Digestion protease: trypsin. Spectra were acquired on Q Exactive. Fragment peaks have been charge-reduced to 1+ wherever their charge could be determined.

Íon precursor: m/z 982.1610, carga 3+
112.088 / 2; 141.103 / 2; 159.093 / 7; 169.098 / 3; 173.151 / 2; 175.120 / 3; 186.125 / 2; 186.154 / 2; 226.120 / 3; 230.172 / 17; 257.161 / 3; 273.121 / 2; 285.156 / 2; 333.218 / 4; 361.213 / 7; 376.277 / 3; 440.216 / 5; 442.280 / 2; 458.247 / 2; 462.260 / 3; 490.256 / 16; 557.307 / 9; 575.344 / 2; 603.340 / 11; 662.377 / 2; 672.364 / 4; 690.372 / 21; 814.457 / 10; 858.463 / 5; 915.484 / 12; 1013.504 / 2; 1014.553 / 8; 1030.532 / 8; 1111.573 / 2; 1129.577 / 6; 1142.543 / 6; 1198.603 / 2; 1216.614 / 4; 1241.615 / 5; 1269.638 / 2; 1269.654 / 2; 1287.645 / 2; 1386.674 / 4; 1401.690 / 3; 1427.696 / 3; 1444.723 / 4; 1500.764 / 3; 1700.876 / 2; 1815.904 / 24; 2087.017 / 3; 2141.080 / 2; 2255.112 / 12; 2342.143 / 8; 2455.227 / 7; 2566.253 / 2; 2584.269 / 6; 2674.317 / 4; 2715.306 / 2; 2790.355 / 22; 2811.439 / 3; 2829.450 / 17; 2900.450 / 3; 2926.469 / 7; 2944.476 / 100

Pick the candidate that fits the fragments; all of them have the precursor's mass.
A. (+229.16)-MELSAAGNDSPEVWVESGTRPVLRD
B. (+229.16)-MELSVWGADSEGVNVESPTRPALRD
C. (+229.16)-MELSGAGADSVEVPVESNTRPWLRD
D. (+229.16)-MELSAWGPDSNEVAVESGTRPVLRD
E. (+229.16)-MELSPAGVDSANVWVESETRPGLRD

E fits best. Matched b and y ions: 11 for A, 9 for B, 9 for C, 11 for D and 23 for E.

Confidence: 99%
Fragment matches: 557.307 -> y5, 814.457 -> y7, 1030.532 -> y9, 1444.723 -> y12, 1815.904 -> y16, 2087.017 -> y19, 2255.112 -> y21, 2342.143 -> y22, 2455.227 -> y23, 2584.269 -> y24, 361.213 -> b1, 490.256 -> b2, 603.340 -> b3, 690.372 -> b4, 858.463 -> b6, 915.484 -> b7, 1014.553 -> b8, 1129.577 -> b9, 1216.614 -> b10, 1287.645 -> b11, 1401.690 -> b12, 1500.764 -> b13, 2811.439 -> b24, 273.121 -> y2-17, 1013.504 -> y9-17, 1142.543 -> y10-17, 1241.615 -> y11-17, 1427.696 -> y12-17, 2566.253 -> y24-18, 672.364 -> b4-18, 1111.573 -> b9-18, 1198.603 -> b10-18, 1269.638 -> b11-18, 333.218 -> a1, 462.260 -> a2, 575.344 -> a3, 662.377 -> a4, 2944.476 -> precursor, 141.103 -> int. PA-28, 169.098 -> int. PA, 226.120 -> int. PAG, 285.156 -> int. ANV, 440.216 -> int. PAGVD, 112.088 -> R-17 immonium, 159.093 -> W immonium, 230.172 -> whole tag